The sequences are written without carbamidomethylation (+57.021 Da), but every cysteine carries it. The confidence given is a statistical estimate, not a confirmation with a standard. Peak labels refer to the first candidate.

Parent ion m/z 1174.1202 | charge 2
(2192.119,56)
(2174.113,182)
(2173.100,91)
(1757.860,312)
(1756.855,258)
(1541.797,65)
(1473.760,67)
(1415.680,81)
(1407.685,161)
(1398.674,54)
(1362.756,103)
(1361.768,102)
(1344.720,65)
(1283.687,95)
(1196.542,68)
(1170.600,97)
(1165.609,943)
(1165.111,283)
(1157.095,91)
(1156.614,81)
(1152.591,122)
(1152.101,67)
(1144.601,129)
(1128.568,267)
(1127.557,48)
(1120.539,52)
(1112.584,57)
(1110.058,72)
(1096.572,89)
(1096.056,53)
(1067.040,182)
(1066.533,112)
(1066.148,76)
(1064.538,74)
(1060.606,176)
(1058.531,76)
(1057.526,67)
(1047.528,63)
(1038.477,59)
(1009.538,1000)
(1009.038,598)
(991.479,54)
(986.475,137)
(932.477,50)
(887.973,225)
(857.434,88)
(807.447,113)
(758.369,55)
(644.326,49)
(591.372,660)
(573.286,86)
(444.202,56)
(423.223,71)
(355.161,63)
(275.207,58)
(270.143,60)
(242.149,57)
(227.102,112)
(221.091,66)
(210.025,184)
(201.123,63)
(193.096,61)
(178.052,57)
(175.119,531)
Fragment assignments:
ion	m/z
y1 +R	175.119
y4 +FLR	591.372
y6 +TD	807.447
y8 +QE	1064.538
y11 +ALI	1361.768
y15²⁺	887.973
y17²⁺ +LE	1009.038
y19²⁺ +SD	1110.058
b5	573.286
b6 +A	644.326
b7 +N	758.369
b8 +V	857.434
b9 +E	986.475
b10 +A	1057.526
b11 +L	1170.600
b12 +I	1283.687
b16	1756.855
b19 +FLR	2173.100
y8-NH3	1047.528
y11-NH3	1344.720
y12-NH3	1473.760
b11-H2O	1152.591
precursor-H2O²⁺	1165.111
precursor-NH3²⁺	1165.609
IQ internal	242.149
y17²⁺+i	1009.538
b10+i	1058.531
b16+i	1757.860
b19+i	2174.113
ID: KSDLEANVEALIQETDFLRR
Probability correct: 99%
Mods: none
Formula: C101H167N29O35
Monoisotopic mass: 2346.2179 Da
Intensity explained: 68%
Bond coverage: 13 of 19
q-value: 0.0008
Measured neutral mass: 2346.226 Da

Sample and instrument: Species in the dataset: Homo sapiens and Mus musculus. Digestion enzyme: trypsin. MS/MS acquired on Q Exactive.